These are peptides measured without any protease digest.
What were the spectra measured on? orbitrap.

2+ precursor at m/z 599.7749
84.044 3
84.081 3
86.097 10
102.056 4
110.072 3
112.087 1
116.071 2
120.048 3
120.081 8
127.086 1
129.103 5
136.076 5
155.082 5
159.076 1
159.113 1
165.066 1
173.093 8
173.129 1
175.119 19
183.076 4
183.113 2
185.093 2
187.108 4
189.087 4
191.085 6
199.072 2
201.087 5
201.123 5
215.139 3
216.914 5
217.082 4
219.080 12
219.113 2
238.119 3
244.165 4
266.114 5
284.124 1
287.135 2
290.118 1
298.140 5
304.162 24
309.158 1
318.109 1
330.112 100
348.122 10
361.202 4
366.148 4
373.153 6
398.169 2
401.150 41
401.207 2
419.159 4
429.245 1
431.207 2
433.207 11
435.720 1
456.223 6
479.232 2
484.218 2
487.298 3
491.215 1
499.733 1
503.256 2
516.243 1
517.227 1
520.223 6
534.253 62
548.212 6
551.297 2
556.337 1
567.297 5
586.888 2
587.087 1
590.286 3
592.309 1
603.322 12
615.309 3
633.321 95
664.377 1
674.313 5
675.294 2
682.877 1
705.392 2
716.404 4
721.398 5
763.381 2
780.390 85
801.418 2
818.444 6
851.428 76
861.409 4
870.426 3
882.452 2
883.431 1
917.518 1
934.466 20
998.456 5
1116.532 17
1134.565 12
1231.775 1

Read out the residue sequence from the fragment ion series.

With a charge of 2+, the precursor at m/z 599.7749 amounts to 1197.535 Da as a neutral molecule.

y ladder, read from the C-terminal end, beginning with water plus a proton (19.018):
y1 175.119: +156.101 = R
y2 304.162: +129.043 = E
y3 433.207: +129.045 = E
y4 534.253: +101.046 = T
y5 633.321: +99.068 = V
y6 780.390: +147.069 = F
y7 851.428: +71.038 = A
y8 998.456: +147.028 = M(+15.99)
End of the y ladder to MH+: 200.09 = a gap, perhaps A + E

b-ion ladder, read starting at the N-terminus, from a single proton (1.007):
b2 201.087: +200.080 = a gap, perhaps A + E, or C + P
b3 348.122: +147.035 = M(+15.99)
b4 419.159: +71.037 = A

Sequence with mass gaps: [200.080]M[Oxidation]AFVTEER.

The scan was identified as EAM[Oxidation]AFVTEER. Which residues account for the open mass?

200.080 Da is EA, whose residues add up to 200.080.
The peptide's calculated mass is 1197.534 Da.

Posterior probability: 99%
Peaks accounted for: 175.119 = y_1 +R | 304.162 = y_2 +E | 433.207 = y_3 +E | 534.253 = y_4 +T | 633.321 = y_5 +V | 780.390 = y_6 +F | 851.428 = y_7 +A | 998.456 = y_8 +M[Oxidation] | 499.733 = y_8^2+ | 201.087 = b_2 +EA | 348.122 = b_3 +M[Oxidation] | 419.159 = b_4 +A | 287.135 = y_2-NH3 | 516.243 = y_4-H2O | 517.227 = y_4-NH3 | 615.309 = y_5-H2O | 934.466 = y_8-CH4SO | 183.076 = b_2-H2O | 284.124 = b_3-CH4SO | 330.112 = b_3-H2O | 401.150 = b_4-H2O | 102.056 = a_1 | 173.093 = a_2 | 173.129 = internal VT-CO | 183.113 = internal VT-H2O | 191.085 = internal AM[Oxidation]-CO | 201.123 = internal VT | 219.080 = internal AM[Oxidation] | 219.113 = internal AF | 290.118 = internal AM[Oxidation]A | 366.148 = internal M[Oxidation]AF | 84.044 = immonium E-H2O | 112.087 = immonium R-NH3 | 120.081 = immonium F